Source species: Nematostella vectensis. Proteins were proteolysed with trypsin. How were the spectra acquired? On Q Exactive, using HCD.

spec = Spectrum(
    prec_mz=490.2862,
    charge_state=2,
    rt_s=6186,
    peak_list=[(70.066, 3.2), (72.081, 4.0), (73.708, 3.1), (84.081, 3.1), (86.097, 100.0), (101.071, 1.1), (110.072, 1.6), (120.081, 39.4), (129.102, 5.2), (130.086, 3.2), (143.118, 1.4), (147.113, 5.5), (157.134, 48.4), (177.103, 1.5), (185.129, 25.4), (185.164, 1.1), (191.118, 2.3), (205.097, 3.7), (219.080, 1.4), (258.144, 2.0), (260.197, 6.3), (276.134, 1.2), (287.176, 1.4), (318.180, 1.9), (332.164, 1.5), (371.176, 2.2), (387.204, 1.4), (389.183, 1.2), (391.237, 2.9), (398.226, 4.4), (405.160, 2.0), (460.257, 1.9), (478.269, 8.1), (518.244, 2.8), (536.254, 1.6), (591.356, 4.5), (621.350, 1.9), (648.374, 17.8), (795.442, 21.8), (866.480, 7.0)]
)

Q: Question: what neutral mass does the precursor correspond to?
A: Mass (neutral) 978.558 Da, computed as (m/z − 1.00728) × 2.

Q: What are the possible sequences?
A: {"LAFGLSMLK": "firm, 99%"}

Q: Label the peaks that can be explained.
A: 84.081 (imm(K-NH3)), 86.097 (imm(L/I)), 120.081 (imm(F)), 129.102 (y1-H2O), 130.086 (y1-NH3), 147.113 (y1), 157.134 (a2), 177.103 (internal-FG-CO), 185.129 (b2), 205.097 (internal-FG), 219.080 (internal-SM), 258.144 (internal-GLS), 260.197 (y2), 276.134 (internal-AFG), 287.176 (y5-H2O^2+), 318.180 (internal-FGL), 332.164 (internal-LSM), 389.183 (internal-GLSM), 391.237 (y3), 398.226 (y7^2+), 460.257 (y4-H2O), 478.269 (y4), 591.356 (y5), 648.374 (y6), 795.442 (y7), 866.480 (y8)

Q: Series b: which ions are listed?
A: b2.